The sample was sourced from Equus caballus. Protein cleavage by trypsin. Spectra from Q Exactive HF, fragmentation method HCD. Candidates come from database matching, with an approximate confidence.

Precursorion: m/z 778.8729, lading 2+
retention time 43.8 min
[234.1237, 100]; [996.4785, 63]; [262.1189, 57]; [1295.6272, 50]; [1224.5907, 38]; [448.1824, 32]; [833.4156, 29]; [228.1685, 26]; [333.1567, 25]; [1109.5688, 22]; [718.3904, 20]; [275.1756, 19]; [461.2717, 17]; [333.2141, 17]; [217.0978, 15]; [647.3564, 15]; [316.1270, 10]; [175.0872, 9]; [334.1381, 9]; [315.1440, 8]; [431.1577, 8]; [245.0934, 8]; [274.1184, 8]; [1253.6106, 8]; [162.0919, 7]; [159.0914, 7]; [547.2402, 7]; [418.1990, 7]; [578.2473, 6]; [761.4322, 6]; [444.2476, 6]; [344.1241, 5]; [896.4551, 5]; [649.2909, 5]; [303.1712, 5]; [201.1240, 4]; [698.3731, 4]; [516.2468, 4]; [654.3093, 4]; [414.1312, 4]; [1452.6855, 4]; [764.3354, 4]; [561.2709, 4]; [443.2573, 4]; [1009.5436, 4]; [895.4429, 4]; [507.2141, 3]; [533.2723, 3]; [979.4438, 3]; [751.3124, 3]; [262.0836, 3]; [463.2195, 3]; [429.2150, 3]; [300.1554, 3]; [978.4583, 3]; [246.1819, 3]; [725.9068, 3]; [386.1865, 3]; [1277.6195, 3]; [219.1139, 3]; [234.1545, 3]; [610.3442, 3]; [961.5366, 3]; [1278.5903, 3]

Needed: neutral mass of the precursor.
The neutral mass is 1555.731 Da, from (m/z − 1.00728) × 2.

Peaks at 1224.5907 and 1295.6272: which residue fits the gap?
A gap of 71.0365 fits alanine (A), residue mass 71.0371.

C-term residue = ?
Lysine (K)

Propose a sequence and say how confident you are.
#1 NFADIYDAWQSVK	secure, 99%

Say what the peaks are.
159.0914 (Imm-W), 219.1139 (internal FA), 234.1237 (a2), 245.0934 (b2-17), 246.1819 (y2), 262.1189 (b2), 300.1554 (internal ADI), 315.1440 (b3-18), 316.1270 (b3-17), 333.1567 (b3), 333.2141 (y3), 334.1381 (internal FAD), 431.1577 (b4-17), 443.2573 (y4-18), 444.2476 (y4-17), 448.1824 (b4), 461.2717 (y4), 463.2195 (internal ADIY), 533.2723 (a5), 561.2709 (b5), 647.3564 (y5), 718.3904 (y6), 833.4156 (y7), 996.4785 (y8), 1109.5688 (y9), 1224.5907 (y10), 1277.6195 (y11-18), 1295.6272 (y11)

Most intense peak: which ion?
Ion: a2. m/z: 234.1237. Corresponds to the first 2 residues (NF), charge 1+, minus CO.

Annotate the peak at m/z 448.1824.
m/z 448.1824 is due to b4, that is, the first 4 residues (NFAD), charge 1+.